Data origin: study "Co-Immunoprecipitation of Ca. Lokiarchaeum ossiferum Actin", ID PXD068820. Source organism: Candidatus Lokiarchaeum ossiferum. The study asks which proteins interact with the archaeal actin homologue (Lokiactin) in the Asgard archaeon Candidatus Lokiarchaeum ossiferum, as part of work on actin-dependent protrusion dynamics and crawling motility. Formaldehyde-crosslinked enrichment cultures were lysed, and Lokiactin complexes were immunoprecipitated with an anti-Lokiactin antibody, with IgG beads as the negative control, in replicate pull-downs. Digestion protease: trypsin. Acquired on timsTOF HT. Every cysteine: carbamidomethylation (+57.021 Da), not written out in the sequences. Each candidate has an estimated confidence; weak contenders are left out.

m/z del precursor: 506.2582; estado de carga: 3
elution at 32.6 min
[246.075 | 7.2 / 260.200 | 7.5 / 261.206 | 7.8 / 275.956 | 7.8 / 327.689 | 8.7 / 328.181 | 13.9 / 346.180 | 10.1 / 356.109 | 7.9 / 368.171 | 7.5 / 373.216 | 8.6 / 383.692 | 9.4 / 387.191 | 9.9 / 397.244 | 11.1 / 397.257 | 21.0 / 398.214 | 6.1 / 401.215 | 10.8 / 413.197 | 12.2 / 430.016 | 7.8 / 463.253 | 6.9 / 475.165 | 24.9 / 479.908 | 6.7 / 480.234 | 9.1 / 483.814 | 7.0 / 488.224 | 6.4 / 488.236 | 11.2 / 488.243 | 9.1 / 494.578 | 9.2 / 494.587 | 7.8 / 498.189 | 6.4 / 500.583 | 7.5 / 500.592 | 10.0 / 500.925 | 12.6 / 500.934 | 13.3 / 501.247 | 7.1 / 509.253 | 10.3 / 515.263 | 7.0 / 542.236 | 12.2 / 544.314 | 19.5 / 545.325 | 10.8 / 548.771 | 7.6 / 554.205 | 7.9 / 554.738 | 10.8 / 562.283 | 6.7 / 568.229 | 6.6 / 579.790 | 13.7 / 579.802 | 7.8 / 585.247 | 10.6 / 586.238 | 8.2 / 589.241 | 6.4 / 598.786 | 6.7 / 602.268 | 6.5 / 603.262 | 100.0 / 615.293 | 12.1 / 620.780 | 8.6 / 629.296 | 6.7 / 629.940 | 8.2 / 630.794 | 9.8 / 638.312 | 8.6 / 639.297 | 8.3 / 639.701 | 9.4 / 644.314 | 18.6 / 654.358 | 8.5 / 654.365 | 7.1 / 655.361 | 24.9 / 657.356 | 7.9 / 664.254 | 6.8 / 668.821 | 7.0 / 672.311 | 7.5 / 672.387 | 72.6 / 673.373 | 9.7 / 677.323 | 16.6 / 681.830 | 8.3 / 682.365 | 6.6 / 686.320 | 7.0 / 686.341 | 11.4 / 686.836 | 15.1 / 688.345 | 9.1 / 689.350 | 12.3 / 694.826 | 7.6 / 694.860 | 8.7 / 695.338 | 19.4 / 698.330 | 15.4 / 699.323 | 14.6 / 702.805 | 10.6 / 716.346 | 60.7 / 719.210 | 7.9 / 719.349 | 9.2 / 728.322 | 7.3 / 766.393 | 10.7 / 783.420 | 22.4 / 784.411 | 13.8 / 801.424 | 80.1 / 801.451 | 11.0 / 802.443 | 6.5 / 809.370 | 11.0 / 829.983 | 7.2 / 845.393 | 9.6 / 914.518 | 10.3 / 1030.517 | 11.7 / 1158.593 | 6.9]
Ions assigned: 260.200 -> y2 +LK; 397.257 -> y3 +H; 544.314 -> y4 +F; 672.387 -> y5 +Q; 801.424 -> y6 +E; 401.215 -> y6^2; 914.518 -> y7 +L; 515.263 -> y8^2 +D; 1158.593 -> y9 +E; 579.790 -> y9^2; 644.314 -> y10^2 +E; 694.826 -> y11^2 +T; 488.236 -> b4; 603.262 -> b5 +D; 716.346 -> b6 +L; 845.393 -> b7 +E; 629.296 -> b10^2 +QFH; 655.361 -> y5-NH3; 328.181 -> y5-NH3^2; 783.420 -> y6-H2O; 784.411 -> y6-NH3; 686.320 -> y11-NH3^2; 585.247 -> b5-H2O; 586.238 -> b5-NH3; 698.330 -> b6-H2O; 699.323 -> b6-NH3; 620.780 -> b10-NH3^2; 677.323 -> b11-NH3^2; 500.583 -> parent-NH3^3; 475.165 -> internal TEED; 542.236 -> internal EQFH
Peptide call: KTEEDLEQFHLK (99%)
PTMs: none | Molecular formula: C67H105N17O23 | Backbone bonds with an ion: 10 of 11 | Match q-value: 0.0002 | Protein: CpXC domain-containing protein (NEF87_002473, A0ABY6HS58) | Protein positions: 73-84 | Taxon: Candidatus Lokiarchaeum